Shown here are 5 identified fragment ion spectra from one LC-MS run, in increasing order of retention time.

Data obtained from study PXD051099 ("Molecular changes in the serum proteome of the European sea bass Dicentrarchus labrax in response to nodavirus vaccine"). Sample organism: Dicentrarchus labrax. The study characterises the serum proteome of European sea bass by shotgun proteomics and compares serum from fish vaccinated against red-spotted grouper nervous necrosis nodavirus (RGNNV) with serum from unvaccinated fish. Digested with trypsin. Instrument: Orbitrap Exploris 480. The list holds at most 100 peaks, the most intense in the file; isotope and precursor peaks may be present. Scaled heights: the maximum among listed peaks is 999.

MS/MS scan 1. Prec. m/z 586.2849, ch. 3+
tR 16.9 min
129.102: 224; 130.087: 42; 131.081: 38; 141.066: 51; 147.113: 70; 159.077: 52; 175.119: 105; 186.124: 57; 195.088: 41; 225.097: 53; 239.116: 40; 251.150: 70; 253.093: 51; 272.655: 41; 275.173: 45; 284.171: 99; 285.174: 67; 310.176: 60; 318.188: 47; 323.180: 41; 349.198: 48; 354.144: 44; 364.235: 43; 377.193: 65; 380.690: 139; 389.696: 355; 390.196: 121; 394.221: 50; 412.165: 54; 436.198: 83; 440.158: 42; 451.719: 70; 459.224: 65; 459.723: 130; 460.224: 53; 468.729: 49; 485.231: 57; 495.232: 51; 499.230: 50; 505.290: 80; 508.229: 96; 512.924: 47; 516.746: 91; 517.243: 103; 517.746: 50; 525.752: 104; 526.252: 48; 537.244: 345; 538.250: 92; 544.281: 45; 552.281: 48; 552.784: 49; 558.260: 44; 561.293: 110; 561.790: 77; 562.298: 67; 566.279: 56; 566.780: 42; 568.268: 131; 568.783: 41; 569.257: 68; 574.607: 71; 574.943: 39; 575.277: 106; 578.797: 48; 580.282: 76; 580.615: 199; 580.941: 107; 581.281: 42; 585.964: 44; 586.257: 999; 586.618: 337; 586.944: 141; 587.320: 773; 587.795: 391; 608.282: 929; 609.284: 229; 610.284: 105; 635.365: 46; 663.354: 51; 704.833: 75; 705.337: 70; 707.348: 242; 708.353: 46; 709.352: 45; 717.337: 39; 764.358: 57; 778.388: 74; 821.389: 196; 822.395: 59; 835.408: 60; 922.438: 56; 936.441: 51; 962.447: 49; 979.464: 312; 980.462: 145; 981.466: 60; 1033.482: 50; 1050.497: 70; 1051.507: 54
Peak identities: 608.28 (y5), 389.70 (b7++), 537.24 (y4), 979.46 (y9), 707.35 (y6), 609.28 (y5 13C), 580.62 (parent-NH3+++), 821.39 (y7), 980.46 (y9 13C), 380.69 (b7-H2O++), 459.72 (b9-H2O++), 390.20 (b7++ 13C), 575.28 (b11++), 610.28 (y5 13C2), 175.12 (y1), 525.75 (b10++), 517.24 (b10-NH3++), 538.25 (y4 13C), 516.75 (b10-H2O++), 436.20 (y3), 505.29 (b4), 580.28 (parent-H2O+++), 778.39 (b7), 1050.50 (b10), 377.19 (b3), 835.41 (b8), 981.47 (y9 13C2), 822.40 (y7 13C), 186.12 (int. KG), 566.28 (b11-H2O++), 922.44 (y8), 1051.51 (b10 13C), 460.22 (b9-H2O++ 13C), 159.08 (int. GT), 141.07 (int. GT-H2O), 663.35 (b6), 936.44 (b9), 1033.48 (b10-NH3), 517.75 (b10-NH3++ 13C), 962.45 (y9-NH3), 468.73 (b9++), 526.25 (b10++ 13C), 349.20 (a3), 708.35 (y6 13C), 635.37 (a6), 566.78 (b11-H2O++ 13C), 323.18 (b6-H2O++), 272.66 (b5-H2O++), 131.08 (int. GT-CO)
Peptide call: RGYKGTDGTNVATC(cam)TR
Match probability: 99%
Could also be: n/a
Backbone bonds with an ion: 11 of 15
Order not fixed by the main ion series: R1-Y3, G5-T6, C14-T15

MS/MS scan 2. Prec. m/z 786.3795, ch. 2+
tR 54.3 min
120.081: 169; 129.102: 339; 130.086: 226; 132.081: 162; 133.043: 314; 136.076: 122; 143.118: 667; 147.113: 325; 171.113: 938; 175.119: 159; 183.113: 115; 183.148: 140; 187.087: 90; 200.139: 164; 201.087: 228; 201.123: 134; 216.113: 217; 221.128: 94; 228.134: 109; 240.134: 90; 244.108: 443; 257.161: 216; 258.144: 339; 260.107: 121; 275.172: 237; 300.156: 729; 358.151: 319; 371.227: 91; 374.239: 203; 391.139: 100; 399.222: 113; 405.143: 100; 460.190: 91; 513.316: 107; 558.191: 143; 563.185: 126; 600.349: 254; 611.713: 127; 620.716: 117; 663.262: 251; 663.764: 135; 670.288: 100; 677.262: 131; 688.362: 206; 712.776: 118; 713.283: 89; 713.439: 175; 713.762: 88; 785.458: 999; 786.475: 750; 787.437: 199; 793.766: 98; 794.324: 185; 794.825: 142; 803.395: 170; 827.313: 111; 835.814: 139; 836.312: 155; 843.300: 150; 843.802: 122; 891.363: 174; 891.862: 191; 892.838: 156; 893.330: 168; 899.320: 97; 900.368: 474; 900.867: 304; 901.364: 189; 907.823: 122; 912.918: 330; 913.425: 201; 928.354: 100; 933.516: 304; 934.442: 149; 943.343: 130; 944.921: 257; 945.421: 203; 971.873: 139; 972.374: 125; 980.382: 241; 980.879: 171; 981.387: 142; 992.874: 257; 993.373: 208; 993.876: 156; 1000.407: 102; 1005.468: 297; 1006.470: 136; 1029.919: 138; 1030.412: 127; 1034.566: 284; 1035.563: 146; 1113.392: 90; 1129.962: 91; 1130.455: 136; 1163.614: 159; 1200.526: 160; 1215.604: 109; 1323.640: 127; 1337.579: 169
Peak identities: 133.04 (immonium C(cam)), 933.52 (y9), 1034.57 (y10), 600.35 (y6), 713.44 (y7), 120.08 (immonium F), 175.12 (y1), 1163.61 (y11), 1035.56 (y10 13C), 1323.64 (y12), 136.08 (immonium Y), 513.32 (y5), 391.14 (b3-H2O), 221.13 (a2)
Peptide call: FTC(cam)ETGYISGPAIR
Match probability: 90%
Could also be: n/a
Backbone bonds with an ion: 8 of 13
From protein: Sushi domain-containing protein (A0A8C4NNZ1)
Position in protein: 782-795
Order not fixed by the main ion series: F1-T2, G6-Y7, G10-I13

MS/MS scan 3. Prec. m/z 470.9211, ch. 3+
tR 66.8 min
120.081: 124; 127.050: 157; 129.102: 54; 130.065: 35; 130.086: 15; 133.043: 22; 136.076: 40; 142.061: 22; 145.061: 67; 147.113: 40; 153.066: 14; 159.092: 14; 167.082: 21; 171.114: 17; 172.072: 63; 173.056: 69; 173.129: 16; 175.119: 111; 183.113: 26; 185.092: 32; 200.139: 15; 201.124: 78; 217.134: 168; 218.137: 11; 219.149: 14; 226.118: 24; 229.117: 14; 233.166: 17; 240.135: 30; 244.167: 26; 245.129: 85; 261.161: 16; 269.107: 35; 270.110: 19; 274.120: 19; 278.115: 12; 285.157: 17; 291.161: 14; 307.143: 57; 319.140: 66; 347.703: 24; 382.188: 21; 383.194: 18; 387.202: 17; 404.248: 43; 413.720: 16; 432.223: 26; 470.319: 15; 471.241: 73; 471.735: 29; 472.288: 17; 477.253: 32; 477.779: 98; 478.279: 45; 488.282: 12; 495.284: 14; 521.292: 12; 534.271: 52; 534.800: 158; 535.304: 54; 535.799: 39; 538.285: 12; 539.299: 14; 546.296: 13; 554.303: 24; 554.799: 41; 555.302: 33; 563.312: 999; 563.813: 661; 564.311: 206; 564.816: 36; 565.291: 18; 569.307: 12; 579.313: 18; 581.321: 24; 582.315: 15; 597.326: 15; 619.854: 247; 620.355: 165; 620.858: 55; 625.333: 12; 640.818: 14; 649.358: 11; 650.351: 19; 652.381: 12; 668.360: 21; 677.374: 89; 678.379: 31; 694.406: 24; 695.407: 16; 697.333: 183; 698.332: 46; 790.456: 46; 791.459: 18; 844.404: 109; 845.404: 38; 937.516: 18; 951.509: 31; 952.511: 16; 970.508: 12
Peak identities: 563.31 (y9++), 563.81 (y9++ 13C), 619.85 (y10++), 564.31 (y9++ 13C2), 620.36 (y10++ 13C), 534.80 (y8++), 120.08 (immonium F), 175.12 (y1), 477.78 (y7++), 677.37 (y11++), 201.12 (int. LS), 173.06 (b2), 145.06 (a2), 319.14 (int. GNF), 172.07 (int. GN), 620.86 (y10++ 13C2), 535.30 (y8++ 13C), 790.46 (y6-NH3), 478.28 (y7++ 13C), 404.25 (y6++), 554.80 (y9-NH3++), 136.08 (immonium Y), 564.82 (y9++ 13C3), 555.30 (y9-NH3++ 13C), 477.25 (y3-NH3), 183.11 (int. LS-H2O), 432.22 (int. IGNF), 581.32 (y4), 347.70 (y5++), 554.30 (y9-H2O++), 694.41 (y5), 668.36 (y11-H2O++), 937.52 (y7-NH3), 791.46 (y6-NH3 13C), 171.11 (int. IG), 233.17 (int. FL-CO), 285.16 (int. IGN), 261.16 (int. FL), 173.13 (int. LS-CO), 695.41 (y5 13C), 229.12 (int. DI), 291.16 (y4++)
Peptide call: GDIGNFLLSYRR
Match probability: 99%
Could also be: n/a
Backbone bonds with an ion: 9 of 11
From protein: Saxitoxin and tetrodotoxin-binding protein 1 (A0A8C4IPC3)
Position in protein: 142-153
Order not fixed by the main ion series: S9-R11

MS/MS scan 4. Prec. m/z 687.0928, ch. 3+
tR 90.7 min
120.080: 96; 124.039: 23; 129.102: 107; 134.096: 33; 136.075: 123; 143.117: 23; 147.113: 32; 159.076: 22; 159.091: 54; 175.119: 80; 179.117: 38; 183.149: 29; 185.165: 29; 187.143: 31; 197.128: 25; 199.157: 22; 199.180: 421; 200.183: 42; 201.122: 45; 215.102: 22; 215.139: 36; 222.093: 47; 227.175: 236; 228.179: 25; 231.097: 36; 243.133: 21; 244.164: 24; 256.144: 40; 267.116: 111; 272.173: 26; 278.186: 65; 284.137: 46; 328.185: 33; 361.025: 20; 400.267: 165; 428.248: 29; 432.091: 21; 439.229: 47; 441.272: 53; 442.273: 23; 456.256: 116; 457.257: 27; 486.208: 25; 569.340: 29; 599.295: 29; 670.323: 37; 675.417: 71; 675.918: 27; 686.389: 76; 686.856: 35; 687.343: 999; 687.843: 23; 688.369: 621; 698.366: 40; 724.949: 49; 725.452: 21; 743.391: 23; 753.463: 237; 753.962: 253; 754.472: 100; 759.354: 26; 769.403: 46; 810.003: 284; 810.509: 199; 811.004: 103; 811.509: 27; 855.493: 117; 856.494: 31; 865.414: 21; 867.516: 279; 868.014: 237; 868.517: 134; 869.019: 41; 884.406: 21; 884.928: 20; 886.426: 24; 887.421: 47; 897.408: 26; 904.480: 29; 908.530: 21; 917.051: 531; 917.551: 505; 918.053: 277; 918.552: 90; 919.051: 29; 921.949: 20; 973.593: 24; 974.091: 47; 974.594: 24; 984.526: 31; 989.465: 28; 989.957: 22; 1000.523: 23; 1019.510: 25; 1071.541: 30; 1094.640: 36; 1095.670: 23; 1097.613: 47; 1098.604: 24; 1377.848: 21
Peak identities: 917.05 (y17++), 917.55 (y17++ 13C), 199.18 (a2), 810.00 (y15++), 867.52 (y16++), 918.05 (y17++ 13C2), 753.96 (y14++ 13C), 753.46 (y14++), 868.01 (y16++ 13C), 227.18 (b2), 810.51 (y15++ 13C), 868.52 (y16++ 13C2), 456.26 (y4), 811.00 (y15++ 13C2), 918.55 (y17++ 13C3), 175.12 (y1), 675.42 (y12++), 441.27 (b4), 724.95 (y13++), 974.09 (y18++ 13C), 439.23 (y4-NH3), 200.18 (a2 13C), 869.02 (y16++ 13C3), 215.14 (int. TL), 328.19 (int. IVD), 187.14 (int. TL-CO), 569.34 (y5), 675.92 (y12++ 13C), 811.51 (y15++ 13C3), 457.26 (y4 13C), 228.18 (b2 13C), 197.13 (int. TL-H2O), 974.59 (y18++ 13C2), 973.59 (y18++), 442.27 (b4 13C), 215.10 (int. VD), 725.45 (y13++ 13C), 908.53 (y17-NH3++), 1377.85 (b13)
Peptide call: LIVDLGVVRPTLTLLPPSR
Match probability: 99%
Could also be: n/a
Backbone bonds with an ion: 11 of 18
Order not fixed by the main ion series: V8-T13, P16-S18

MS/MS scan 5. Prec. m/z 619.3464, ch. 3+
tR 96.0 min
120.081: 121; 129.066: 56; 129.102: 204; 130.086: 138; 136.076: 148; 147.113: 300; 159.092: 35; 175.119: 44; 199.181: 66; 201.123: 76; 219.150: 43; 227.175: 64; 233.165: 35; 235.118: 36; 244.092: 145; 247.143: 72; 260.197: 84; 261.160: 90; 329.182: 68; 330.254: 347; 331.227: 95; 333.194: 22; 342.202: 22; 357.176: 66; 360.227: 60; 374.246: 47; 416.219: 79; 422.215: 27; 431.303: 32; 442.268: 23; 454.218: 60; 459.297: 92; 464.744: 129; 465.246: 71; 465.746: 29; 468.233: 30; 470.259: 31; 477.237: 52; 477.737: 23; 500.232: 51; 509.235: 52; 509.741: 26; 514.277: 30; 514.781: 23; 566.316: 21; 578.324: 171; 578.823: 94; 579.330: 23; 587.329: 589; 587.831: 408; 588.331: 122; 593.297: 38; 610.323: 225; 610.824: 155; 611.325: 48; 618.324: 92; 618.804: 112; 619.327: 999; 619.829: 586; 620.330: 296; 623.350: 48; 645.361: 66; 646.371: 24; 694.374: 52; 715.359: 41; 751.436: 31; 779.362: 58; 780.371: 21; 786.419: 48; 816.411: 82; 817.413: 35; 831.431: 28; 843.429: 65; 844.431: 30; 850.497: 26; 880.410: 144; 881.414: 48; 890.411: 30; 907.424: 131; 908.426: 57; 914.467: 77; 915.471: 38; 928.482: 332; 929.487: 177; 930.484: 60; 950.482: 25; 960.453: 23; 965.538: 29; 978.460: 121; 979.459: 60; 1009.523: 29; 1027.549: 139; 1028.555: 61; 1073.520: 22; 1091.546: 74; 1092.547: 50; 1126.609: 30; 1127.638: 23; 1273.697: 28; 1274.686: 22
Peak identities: 928.48 (y7), 929.49 (y7 13C), 244.09 (b3), 1027.55 (y8), 464.74 (y7++), 120.08 (immonium F), 459.30 (int. IFVV), 416.22 (y6++), 465.25 (y7++ 13C), 329.18 (a4), 357.18 (b4), 1028.56 (y8 13C), 930.48 (y7 13C2), 360.23 (int. IFV), 129.07 (b2), 694.37 (y5), 374.25 (int. LIF), 175.12 (y1), 470.26 (b5), 1126.61 (y9), 514.28 (y8++), 465.75 (y7++ 13C2), 1273.70 (y10), 831.43 (y6), 442.27 (a5), 514.78 (y8++ 13C), 342.20 (int. DIL), 566.32 (y4)
Peptide call: GADILIFVVPHQFIMR
Match probability: 99%
Could also be: n/a
Backbone bonds with an ion: 12 of 15
Order not fixed by the main ion series: G1-A2, F13-M15